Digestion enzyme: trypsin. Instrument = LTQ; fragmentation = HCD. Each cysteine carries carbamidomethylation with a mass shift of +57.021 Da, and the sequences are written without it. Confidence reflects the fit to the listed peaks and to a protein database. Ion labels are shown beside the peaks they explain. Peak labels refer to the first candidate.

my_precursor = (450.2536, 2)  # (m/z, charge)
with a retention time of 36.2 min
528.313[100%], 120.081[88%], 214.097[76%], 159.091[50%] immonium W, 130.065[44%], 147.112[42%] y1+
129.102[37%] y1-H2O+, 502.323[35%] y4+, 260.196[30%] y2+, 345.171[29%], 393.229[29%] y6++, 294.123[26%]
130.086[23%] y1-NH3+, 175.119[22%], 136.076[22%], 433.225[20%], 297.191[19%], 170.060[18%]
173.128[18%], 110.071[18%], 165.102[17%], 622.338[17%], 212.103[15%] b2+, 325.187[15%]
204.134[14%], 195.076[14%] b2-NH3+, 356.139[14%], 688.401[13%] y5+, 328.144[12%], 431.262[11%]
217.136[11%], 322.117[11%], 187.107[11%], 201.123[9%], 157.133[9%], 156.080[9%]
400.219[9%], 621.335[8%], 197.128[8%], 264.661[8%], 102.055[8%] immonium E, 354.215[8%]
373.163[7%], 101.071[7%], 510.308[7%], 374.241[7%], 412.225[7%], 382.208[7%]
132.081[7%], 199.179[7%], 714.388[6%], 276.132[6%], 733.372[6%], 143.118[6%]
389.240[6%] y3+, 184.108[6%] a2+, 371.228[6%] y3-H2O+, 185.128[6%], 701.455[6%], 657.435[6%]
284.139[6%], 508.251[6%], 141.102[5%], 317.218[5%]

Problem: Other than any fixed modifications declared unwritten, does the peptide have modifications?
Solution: None.

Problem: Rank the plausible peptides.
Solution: NPWLELK (confidence 0.99)
Another precursor seems to contribute: WWPGGLGK, 2+, precursor 450.74. Ions: y2+ 204.134, y3+ 317.218, b2+ 373.163, y4+ 374.241, y5+ 431.262, y6+ 528.313, y7+ 714.388